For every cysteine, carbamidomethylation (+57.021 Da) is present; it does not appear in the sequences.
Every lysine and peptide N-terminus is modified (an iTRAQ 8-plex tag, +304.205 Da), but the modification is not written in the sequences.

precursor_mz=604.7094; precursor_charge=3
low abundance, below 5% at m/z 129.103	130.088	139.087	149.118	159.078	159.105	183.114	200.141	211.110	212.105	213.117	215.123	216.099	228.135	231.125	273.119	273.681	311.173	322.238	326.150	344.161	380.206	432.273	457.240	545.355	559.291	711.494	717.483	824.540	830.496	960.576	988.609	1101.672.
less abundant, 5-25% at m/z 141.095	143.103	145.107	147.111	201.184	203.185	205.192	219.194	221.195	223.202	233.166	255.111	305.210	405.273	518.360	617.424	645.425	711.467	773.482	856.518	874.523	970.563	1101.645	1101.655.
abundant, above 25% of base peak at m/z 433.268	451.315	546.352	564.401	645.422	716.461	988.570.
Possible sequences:
1. QIVAGTNLFIK: confident
Modifications: only the fixed ones | Molecular formula: C70[13C]14H142N20[15N]2O21 | Backbone bonds with an ion: 10 of 10 | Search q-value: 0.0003 | Protein match: Cystatin-B (Cstb, Q62426) | Residues: 46-56 | Measured neutral mass: 1811.106 Da | Order not shown by the fragments: none
Fragment annotation:
216.099,int TN
228.135,int NL
273.119,int GTN
305.210,intact tag
405.273,a1
433.268,b1
451.315,y1
518.360,a2
546.352,b2
564.401,y2
617.424,a3
645.425,b3
711.467,y3
716.461,b4
773.482,b5
824.540,y4
856.518,b6-18
874.523,b6
960.576,a7
970.563,b7-18
988.570,b7
1101.655,b8

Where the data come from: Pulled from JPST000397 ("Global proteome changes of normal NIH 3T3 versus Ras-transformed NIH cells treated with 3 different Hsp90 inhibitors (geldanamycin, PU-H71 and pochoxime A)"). This one is from Mus musculus. Recorded for this sample: material: cultured fibroblast cells; time: 24 h treatment; medium: DMEM with 10% fetal bovine serum; mixed in run: normal NIH-3T3 and Ras-transformed NIH-3T3 cells treated with vehicle (DMSO), geldanamycin, PU-H71 or pochoxime A. Peptides were generated by digestion with trypsin. The experiment used TripleTOF 5600 as its mass spectrometer.